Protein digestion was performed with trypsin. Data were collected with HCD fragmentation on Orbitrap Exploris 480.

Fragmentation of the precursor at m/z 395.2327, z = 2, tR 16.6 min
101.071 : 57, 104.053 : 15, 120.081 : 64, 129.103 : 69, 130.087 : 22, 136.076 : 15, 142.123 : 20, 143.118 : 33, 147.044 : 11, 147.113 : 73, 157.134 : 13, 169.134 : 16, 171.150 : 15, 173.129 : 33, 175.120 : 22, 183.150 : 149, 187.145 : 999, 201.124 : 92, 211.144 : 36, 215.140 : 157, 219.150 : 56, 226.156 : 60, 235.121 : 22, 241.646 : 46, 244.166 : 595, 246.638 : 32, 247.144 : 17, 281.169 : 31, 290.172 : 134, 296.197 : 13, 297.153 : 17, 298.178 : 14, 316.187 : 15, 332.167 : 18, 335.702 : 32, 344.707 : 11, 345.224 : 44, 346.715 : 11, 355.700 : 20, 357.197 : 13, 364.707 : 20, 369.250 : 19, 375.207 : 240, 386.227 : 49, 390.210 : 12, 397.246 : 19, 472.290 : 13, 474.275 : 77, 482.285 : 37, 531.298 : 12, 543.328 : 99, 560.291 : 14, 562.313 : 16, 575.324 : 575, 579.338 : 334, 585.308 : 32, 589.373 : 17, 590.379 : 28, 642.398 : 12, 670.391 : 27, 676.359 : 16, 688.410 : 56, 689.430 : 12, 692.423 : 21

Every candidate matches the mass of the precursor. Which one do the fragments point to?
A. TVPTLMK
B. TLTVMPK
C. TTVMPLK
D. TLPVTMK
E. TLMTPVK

TLTVMPK, choice B.

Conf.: almost certain
Fragment assignments: 147.11 [y1] | 244.17 [y2] | 375.21 [y3] | 474.28 [y4] | 575.32 [y5] | 688.41 [y6] | 344.71 [y6^2] | 215.14 [b2] | 316.19 [b3] | 129.10 [y1-H2O] | 130.09 [y1-NH3] | 226.16 [y2-H2O] | 357.20 [y3-H2O] | 670.39 [y6-H2O] | 335.70 [y6-H2O^2] | 298.18 [b3-H2O] | 397.25 [b4-H2O] | 187.15 [a2] | 386.23 [parent-H2O^2] | 173.13 [internal-TV-CO] | 201.12 [internal-TV] | 332.17 [internal-TVM] | 104.05 [M immonium]